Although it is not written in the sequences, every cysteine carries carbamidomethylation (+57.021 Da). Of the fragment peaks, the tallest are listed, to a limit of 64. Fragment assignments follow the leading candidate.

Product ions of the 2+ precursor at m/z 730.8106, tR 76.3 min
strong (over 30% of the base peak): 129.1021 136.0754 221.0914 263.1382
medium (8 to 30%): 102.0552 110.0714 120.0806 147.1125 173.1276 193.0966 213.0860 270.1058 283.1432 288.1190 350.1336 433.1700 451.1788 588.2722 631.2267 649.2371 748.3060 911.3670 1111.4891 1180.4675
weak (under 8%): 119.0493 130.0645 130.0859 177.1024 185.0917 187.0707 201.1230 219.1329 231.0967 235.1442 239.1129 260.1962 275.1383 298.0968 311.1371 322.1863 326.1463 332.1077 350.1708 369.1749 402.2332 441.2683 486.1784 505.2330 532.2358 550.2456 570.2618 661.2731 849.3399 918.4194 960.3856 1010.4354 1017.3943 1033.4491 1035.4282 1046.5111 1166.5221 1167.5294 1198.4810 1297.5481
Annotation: 263.1382 y2+ +PF, 350.1708 y3+ +S, 588.2722 y5+ +HT, 748.3060 y6+ +C, 911.3670 y7+ +Y, 1010.4354 y8+ +V, 1111.4891 y9+ +T, 1297.5481 y11+ +GE, 221.0914 b2+ +YG, 350.1336 b3+ +E, 451.1788 b4+ +T, 550.2456 b5+ +V, 1198.4810 b10+, 570.2618 y5-H2O+, 433.1700 b4-H2O+, 532.2358 b5-H2O+, 1180.4675 b10-H2O+, 193.0966 a2+, 173.1276 internal TV-CO, 185.0917 internal SP, 187.0707 internal GE, 201.1230 internal TV, 213.0860 internal ET-H2O, 231.0967 internal ET, 239.1129 internal HT, 270.1058 internal GET-H2O, 288.1190 internal GET, 298.0968 internal CH, 326.1463 internal HTS, 486.1784 internal CHTS, 102.0552 imm(E), 110.0714 imm(H), 120.0806 imm(F), 136.0754 imm(Y)
Top candidate: YGETVYCHTSPF [99%]
Modified residues: only the fixed ones | Monoisotopic mass: 1459.6078 Da | Precursor mass error: -0.8 ppm | Intensity explained: 73%

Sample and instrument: This sample is of Homo sapiens origin. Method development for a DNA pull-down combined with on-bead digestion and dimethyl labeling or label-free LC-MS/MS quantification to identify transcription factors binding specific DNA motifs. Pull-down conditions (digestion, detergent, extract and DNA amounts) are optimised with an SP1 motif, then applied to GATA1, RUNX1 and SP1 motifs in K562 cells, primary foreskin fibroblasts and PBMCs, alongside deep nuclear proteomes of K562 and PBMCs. Sample details: strain: K562; treatment: none (nuclear proteome); extract: nuclear extract, FASP digest; method: label-free, SAX fractionation; fraction: SAX pH 5. The data were collected using HCD fragmentation.